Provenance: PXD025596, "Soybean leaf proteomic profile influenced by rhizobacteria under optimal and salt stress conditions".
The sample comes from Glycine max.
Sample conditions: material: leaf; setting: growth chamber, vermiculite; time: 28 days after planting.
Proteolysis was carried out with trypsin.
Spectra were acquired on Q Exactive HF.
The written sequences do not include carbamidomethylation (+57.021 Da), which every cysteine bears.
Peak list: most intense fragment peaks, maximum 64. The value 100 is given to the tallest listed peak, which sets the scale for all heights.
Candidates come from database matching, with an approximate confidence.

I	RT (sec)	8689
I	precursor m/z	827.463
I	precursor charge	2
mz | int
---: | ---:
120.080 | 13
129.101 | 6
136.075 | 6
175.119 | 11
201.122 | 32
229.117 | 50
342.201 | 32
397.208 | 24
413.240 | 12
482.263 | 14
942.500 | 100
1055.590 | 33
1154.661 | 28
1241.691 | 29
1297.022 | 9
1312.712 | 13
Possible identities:
- DLLASVIPLEEWIR (0.99)
PTMs: none
Formula: C77H124N18O22
Intensity explained: 86%
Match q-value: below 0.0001
From protein: C2 NT-type domain-containing protein (LOC100785837, I1K5F5)
Protein's organism: Glycine max
Order taken from the database: D1-L2, P8-I13
What each peak is:
175.12	y1
201.12	a2
229.12	b2
342.20	b3
413.24	b4
482.26	b5-H2O
942.50	y7
1055.59	y8
1154.66	y9
1241.69	y10
1312.71	y11